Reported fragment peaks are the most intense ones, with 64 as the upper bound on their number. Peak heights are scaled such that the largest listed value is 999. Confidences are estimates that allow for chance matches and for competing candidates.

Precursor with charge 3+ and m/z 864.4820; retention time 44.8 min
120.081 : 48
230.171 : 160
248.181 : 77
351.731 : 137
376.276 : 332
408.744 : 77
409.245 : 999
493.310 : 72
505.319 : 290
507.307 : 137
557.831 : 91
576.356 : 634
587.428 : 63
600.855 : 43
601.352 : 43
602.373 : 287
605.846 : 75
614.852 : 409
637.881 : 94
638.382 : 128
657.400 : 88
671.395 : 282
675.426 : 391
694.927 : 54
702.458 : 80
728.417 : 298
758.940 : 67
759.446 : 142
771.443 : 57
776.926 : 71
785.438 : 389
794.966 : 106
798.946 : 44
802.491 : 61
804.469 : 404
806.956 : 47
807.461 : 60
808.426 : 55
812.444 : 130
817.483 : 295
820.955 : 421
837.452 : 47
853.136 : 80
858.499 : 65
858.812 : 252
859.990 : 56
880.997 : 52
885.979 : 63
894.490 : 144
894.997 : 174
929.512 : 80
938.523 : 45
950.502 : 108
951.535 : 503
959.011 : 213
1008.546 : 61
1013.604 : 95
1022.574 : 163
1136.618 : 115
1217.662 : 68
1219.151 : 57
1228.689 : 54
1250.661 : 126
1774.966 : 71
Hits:
* (+229.16)-K(+229.16)DDPVTNLNNAFEVAEK(+229.16)	0.99
Formula: C106[13C]12H190N25[15N]3O36
Theoretical neutral mass: 2590.4211 Da
Matched intensity: 79%
Backbone bonds with an ion: 15 of 16
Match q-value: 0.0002
Residues whose order the peaks leave open: P4-V5
Fragment matches:
376.276  y1
505.319  y2
576.356  y3
675.426  y4
804.469  y5
951.535  y6
1022.574  y7
1136.618  y8
1250.661  y9
1774.966  y14
587.428  b1
702.458  b2
351.731  b2++
817.483  b3
409.245  b3++
1013.604  b5
507.307  b5++
557.831  b6++
1228.689  b7
614.852  b7++
671.395  b8++
728.417  b9++
785.438  b10++
820.955  b11++
894.490  b12++
959.011  b13++
1008.546  b14++
605.846  b7-H2O++
776.926  b10-NH3++
812.444  b11-NH3++
885.979  b12-NH3++
950.502  b13-NH3++
858.812  precursor-NH3+++
120.081  imm F
230.171  intact tag
894.997  b12++ 13C

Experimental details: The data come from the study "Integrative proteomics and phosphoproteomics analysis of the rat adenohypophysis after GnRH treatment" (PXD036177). organism=Rattus norvegicus. Recorded for this sample: material: adenohypophysis; multiplexed conditions: negative control and GnRH (gonadorelin) treated. The proteins underwent trypsin digestion. Which instrument and fragmentation? Q Exactive HF and HCD.